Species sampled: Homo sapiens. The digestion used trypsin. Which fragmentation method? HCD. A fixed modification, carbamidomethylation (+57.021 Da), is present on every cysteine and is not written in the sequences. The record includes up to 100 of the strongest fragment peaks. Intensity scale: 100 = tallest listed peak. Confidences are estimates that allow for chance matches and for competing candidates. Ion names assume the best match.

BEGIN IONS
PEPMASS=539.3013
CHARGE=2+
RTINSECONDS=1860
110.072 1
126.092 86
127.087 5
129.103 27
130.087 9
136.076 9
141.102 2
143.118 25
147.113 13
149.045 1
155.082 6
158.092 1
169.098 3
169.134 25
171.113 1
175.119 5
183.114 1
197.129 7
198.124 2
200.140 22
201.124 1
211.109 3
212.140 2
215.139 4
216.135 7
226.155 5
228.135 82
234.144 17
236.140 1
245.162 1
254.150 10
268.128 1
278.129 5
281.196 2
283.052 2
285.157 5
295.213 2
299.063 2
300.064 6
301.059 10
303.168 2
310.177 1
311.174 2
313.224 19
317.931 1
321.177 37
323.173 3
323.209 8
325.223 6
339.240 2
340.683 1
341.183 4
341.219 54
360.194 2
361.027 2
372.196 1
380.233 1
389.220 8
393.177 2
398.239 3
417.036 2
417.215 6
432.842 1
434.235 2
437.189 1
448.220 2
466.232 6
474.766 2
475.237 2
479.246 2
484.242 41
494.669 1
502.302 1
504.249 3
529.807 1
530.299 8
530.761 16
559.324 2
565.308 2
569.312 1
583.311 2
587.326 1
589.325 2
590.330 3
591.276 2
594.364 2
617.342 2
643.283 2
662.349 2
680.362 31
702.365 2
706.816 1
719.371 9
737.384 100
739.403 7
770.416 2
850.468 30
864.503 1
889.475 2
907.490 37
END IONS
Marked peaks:
| m/z | ion |
|---|---|
| 147.113 | y1 +K |
| 234.144 | y2 +S |
| 321.177 | y3 +S |
| 484.242 | y4 +Y |
| 583.311 | y5 +V |
| 680.362 | y6 +P |
| 340.683 | y6^2 |
| 737.384 | y7 +G |
| 850.468 | y8 +I |
| 907.490 | y9 +G |
| 171.113 | b1 +(ac)-K |
| 228.135 | b2 +G |
| 341.219 | b3 +I |
| 398.239 | b4 +G |
| 594.364 | b6 +PV |
| 129.103 | y1-H2O |
| 130.087 | y1-NH3 |
| 216.135 | y2-H2O |
| 303.168 | y3-H2O |
| 466.232 | y4-H2O |
| 662.349 | y6-H2O |
| 719.371 | y7-H2O |
| 360.194 | y7-H2O^2 |
| 889.475 | y9-H2O |
| 211.109 | b2-NH3 |
| 323.209 | b3-H2O |
| 380.233 | b4-H2O |
| 143.118 | a1 |
| 200.140 | a2 |
| 313.224 | a3 |
| 530.299 | precursor-H2O^2 |
| 127.087 | int(GP-CO) |
| 155.082 | int(GP) |
| 169.134 | int(PV-CO) |
| 197.129 | int(PV) |
| 254.150 | int(GPV) |
| 417.215 | int(GPVY) |
| 136.076 | imm. Y |
Possible sequences:
* (ac)-KGIGPVYSSK	98%
Modified residues: acetylation on the N-terminus | Molecular formula: C49H80N12O15 | Calculated mass: 1076.5866 Da | Error: +1.3 ppm | Explained intensity: 73% | Protein's organism: Homo sapiens | Residues whose order the peaks leave open: none